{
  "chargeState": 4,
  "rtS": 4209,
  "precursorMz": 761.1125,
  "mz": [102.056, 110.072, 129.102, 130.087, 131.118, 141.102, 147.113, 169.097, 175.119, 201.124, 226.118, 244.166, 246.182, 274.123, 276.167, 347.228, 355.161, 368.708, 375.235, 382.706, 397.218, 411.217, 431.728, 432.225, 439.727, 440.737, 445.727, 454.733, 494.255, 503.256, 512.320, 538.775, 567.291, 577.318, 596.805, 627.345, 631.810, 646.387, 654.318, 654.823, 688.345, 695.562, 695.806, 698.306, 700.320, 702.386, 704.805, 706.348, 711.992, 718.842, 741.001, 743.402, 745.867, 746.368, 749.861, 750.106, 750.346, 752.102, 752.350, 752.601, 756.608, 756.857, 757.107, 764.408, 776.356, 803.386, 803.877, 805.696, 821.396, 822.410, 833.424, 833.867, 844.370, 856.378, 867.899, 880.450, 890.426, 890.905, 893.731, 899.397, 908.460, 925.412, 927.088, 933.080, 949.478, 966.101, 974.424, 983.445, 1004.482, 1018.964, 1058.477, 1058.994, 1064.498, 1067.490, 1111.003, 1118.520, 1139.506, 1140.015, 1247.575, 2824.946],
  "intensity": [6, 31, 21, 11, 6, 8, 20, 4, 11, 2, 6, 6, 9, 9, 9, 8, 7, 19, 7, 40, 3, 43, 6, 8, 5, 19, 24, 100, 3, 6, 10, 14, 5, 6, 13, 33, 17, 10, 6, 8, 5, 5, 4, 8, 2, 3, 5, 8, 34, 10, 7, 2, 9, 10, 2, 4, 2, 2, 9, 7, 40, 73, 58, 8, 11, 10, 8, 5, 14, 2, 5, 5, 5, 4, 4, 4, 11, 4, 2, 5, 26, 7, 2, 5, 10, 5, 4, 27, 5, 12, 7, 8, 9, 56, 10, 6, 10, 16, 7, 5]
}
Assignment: RILEDHGSPAGEIDDEDKDKDETETVK [confident]
PTMs: none | Formula: C125H201N35O53 | Precursor mass error: +3.3 ppm
Assigned peaks: 102.06 imm. E, 110.07 imm. H, 129.10 y1-H2O, 130.09 y1-NH3, 141.10 internal-PA-CO, 147.11 y1, 169.10 internal-PA, 201.12 internal-TV, 226.12 internal-PAG, 246.18 y2, 347.23 y3, 355.16 internal-PAGE, 382.71 b6²⁺, 411.22 b7²⁺, 445.73 b8-H2O²⁺, 454.73 b8²⁺, 494.26 b9-H2O²⁺, 503.26 b9²⁺, 512.32 b4, 538.78 b10²⁺, 567.29 b11²⁺, 577.32 y5, 596.81 y10²⁺, 627.35 b5, 631.81 b12²⁺, 654.32 y11²⁺, 654.82 y11²⁺+i, 688.35 b13²⁺, 698.31 b19³⁺, 706.35 y6, 711.99 y19³⁺, 718.84 y12²⁺, 741.00 y20³⁺, 745.87 b14²⁺, 746.37 b14²⁺+i, 756.61 precursor-H2O⁴⁺, 756.86 precursor-NH3⁴⁺, 757.11 precursor-NH3⁴⁺+i, 764.41 b6, 776.36 y13²⁺, 803.39 b15²⁺, 805.70 y22³⁺, 821.40 y7, 833.87 y14²⁺, 867.90 b16²⁺, 890.43 y15²⁺, 908.46 b8, 925.41 b17²⁺, 949.48 y8, 974.42 y17-H2O²⁺, 983.45 y17²⁺, 1018.96 y18²⁺, 1058.48 y19-H2O²⁺, 1064.50 y9, 1067.49 y19²⁺, 1111.00 b20²⁺, 1139.51 y21²⁺, 1140.02 y21²⁺+i

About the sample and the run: The specimen is from Homo sapiens. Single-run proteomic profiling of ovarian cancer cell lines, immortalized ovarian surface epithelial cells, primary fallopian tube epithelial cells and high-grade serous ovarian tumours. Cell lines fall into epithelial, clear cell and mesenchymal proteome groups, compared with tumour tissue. Conditions of this sample: material: cell line; strain: TOV112DR. Peptides were produced with trypsin as the protease. Ion dissociation was performed by HCD.